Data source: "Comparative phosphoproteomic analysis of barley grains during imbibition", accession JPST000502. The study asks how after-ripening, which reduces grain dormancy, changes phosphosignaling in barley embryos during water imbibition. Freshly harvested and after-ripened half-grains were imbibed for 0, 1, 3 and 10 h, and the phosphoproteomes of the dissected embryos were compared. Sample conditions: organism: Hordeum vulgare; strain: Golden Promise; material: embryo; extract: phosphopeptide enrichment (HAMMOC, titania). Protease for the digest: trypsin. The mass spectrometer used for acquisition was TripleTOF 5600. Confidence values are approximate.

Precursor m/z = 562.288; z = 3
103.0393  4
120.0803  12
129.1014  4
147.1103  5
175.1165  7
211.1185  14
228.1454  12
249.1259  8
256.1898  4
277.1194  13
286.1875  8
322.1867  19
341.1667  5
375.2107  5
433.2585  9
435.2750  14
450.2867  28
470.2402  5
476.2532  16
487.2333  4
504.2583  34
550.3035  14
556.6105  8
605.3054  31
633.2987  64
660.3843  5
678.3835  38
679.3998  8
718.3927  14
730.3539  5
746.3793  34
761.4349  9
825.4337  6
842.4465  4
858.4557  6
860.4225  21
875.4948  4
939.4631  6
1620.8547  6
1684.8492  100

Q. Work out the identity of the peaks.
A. 147.11: y1, 450.29: y3, 678.38: y5, 825.43: y6, 939.46: y7, 470.24: y7 2+, 228.15: b2, 375.21: b3, 504.26: b4, 633.30: b5, 746.38: b6, 860.42: b7, 129.10: y1-H2O, 286.19: y2-NH3, 433.26: y3-NH3, 660.38: y5-H2O, 211.12: b2-NH3, 487.23: b4-NH3, 605.31: a5, 556.61: precursor-NH3 3+, 1684.85: precursor, 277.12: FE internal, 120.08: immonium F

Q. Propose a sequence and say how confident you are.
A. {"ARFEELNM[Oxidation]DLFRK": "99%"}

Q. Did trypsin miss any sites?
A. Missed after R2 and R12; count 2.

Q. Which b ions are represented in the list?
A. b2, b3, b4, b5, b6 and b7.

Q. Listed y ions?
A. y1, y3, y5, y6 and y7.

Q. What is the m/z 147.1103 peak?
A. The peak at m/z 147.1103 comes from y1, that is, the last residue (K), charge 1+.